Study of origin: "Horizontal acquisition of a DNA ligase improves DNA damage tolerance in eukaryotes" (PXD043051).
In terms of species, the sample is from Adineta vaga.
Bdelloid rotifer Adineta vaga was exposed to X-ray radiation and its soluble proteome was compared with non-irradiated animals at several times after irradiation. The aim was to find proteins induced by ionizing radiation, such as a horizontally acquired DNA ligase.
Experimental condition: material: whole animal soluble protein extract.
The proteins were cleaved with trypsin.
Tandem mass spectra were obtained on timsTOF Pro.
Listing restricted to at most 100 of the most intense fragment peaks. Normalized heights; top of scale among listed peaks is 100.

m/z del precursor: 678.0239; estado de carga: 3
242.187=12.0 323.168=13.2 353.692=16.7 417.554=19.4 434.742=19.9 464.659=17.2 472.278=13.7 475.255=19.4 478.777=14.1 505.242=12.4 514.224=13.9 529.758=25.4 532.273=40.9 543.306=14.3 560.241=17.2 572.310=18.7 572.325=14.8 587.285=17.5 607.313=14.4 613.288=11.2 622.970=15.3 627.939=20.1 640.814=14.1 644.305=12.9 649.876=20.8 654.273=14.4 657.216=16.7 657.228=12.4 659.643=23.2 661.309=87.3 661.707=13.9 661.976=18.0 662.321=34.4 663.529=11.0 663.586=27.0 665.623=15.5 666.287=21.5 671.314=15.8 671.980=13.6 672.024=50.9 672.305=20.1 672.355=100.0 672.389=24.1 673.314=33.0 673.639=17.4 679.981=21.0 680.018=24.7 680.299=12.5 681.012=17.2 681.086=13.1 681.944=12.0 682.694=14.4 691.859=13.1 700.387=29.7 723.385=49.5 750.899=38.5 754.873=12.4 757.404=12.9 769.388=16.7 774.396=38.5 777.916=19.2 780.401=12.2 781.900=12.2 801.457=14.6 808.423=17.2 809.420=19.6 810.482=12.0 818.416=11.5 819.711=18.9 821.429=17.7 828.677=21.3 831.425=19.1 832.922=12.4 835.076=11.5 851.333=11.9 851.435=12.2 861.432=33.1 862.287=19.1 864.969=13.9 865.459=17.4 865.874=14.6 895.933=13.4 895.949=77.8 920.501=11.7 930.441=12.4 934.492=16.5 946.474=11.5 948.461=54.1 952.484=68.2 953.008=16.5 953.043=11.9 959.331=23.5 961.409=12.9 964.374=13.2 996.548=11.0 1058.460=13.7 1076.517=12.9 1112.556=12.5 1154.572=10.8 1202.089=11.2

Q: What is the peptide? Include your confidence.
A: KLETDLKGAQSSLEDLER
Posterior probability: 99%

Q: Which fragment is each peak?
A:
242.187: b2
434.742: b8-NH3²⁺
472.278: b4
478.777: b9²⁺
529.758: y9-H2O²⁺
532.273: y4
661.309: y5
672.024: prec-H2O³⁺
672.355: prec-NH3³⁺
672.389: a6
700.387: b6
723.385: y13²⁺
750.899: b14²⁺
774.396: y6
808.423: b15²⁺
810.482: b7-H2O
831.425: y15²⁺
861.432: y7
864.969: b16²⁺
895.949: y16²⁺
930.441: y8-H2O
948.461: y8
952.484: y17²⁺
1076.517: y9